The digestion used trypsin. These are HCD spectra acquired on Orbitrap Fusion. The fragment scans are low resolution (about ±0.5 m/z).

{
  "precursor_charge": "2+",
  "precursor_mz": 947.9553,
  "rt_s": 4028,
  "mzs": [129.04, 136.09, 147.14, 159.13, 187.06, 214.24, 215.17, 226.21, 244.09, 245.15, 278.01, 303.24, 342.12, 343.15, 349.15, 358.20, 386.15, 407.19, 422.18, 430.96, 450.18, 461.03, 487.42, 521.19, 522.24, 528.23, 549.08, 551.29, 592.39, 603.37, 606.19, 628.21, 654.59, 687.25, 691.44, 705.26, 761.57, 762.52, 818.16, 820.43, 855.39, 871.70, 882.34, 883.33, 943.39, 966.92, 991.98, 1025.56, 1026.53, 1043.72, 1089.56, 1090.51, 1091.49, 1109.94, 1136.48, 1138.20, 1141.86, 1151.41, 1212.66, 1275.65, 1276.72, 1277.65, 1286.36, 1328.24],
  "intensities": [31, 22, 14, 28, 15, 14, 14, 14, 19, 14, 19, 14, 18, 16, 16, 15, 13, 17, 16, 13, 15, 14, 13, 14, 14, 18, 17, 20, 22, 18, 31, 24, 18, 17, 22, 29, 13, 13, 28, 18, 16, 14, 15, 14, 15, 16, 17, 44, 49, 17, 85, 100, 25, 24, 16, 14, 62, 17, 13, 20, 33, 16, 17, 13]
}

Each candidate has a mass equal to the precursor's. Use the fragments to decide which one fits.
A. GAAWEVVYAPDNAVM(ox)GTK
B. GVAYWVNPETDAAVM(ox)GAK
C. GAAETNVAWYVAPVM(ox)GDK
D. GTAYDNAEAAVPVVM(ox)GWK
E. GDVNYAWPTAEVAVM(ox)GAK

The peptide is GDVNYAWPTAEVAVM(ox)GAK (E).

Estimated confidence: 99%
Fragment assignments: y1 = 147.14; y4 = 422.18; y5 = 521.19; y6 = 592.39; y7 = 691.44; y8 = 820.43; y11 = 1089.56; y12 = 1275.65; b4 = 386.15; y1-H2O = 129.04; a3 = 244.09; a4 = 358.20; Y immonium = 136.09; W immonium = 159.13